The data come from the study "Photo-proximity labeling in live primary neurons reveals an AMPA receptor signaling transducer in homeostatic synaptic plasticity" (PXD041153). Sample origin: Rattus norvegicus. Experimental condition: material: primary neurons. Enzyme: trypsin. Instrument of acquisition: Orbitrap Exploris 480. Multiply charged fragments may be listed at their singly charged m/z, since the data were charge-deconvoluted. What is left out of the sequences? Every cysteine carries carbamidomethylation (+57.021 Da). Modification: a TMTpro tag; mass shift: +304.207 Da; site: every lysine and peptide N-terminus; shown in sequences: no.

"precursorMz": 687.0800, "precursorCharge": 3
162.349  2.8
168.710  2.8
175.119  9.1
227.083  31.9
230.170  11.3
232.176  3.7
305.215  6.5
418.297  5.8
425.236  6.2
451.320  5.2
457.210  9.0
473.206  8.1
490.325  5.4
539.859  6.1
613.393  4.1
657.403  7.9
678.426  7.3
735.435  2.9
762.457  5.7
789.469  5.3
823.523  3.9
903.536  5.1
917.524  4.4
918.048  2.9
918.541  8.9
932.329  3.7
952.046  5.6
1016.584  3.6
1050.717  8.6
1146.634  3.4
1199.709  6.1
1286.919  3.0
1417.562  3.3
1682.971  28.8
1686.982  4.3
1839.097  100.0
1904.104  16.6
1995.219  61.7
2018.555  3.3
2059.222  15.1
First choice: LKEVFSM(+15.99)AGVVVR, probable
PTMs: oxidation on M7
Theoretical neutral mass: 2058.2157 Da
Explained intensity: 15%
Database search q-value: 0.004
Source protein: Heterogeneous nuclear ribonucleoprotein M (Hnrnpm, Q62826)
Taxon: Rattus norvegicus
Matched peaks:
precursor 2059.222
y1 175.119
tag ion 305.215
b4^2 539.859
b1 418.297
b3^2 490.325
y9-64 917.524
b10 1686.982
b5^2 613.393
y10-64 1016.584